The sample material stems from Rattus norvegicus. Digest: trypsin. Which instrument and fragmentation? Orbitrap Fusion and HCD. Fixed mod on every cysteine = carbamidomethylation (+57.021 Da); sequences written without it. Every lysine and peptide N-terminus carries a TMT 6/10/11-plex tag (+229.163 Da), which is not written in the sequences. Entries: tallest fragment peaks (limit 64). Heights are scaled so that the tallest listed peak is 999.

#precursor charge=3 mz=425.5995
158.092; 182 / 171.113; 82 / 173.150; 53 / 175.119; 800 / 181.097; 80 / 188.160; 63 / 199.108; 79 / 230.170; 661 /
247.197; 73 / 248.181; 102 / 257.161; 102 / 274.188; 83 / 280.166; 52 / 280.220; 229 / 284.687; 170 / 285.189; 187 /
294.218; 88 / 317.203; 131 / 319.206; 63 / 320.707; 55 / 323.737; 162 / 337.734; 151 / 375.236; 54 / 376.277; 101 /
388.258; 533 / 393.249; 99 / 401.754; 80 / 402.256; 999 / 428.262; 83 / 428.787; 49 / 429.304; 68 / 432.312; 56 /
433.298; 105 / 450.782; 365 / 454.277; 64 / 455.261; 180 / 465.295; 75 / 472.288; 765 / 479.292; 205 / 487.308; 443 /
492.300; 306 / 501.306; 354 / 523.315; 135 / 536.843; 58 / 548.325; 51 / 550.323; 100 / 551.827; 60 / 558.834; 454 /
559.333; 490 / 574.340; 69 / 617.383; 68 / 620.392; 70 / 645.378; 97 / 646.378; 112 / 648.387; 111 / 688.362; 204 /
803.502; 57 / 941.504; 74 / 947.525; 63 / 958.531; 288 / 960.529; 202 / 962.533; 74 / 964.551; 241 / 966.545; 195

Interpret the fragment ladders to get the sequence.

The neutral mass calculated from the precursor m/z 425.5995 and charge 3+ is 1273.777 Da.

The y ladder begins at 19.018 (water plus a proton) and is read from the C-terminus:
y1 175.119: +156.101 = R
y2 274.188: +99.069 = V
y3 375.236: +101.048 = T
y4 472.288: +97.052 = P
y6 688.362: +216.074 = a gap consistent with D + T, or E + S
Taking the last y ion from MH+ leaves 586.42 = K(+229.16) with the terminal +229.16

These steps get as far as K[216.074]PTVR, leaving the gaps open.

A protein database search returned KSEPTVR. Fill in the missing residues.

- SE: calculated 216.075, observed 216.074
The peptide's calculated mass is 1273.776 Da.

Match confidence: 0.99
Fragment assignments: 158.092: y1-NH3 | 171.113: int. PT-CO | 175.119: y1 | 181.097: int. PT-H2O | 199.108: int. PT | 230.170: whole tag | 257.161: y2-NH3 | 274.188: y2 | 294.218: b1++ | 337.734: b2++ | 375.236: y3 | 393.249: b3-H2O++ | 402.256: b3++ | 450.782: b4++ | 454.277: y4-H2O | 455.261: y4-NH3 | 472.288: y4 | 492.300: b5-H2O++ | 501.306: b5++ | 688.362: y6 | 803.502: b3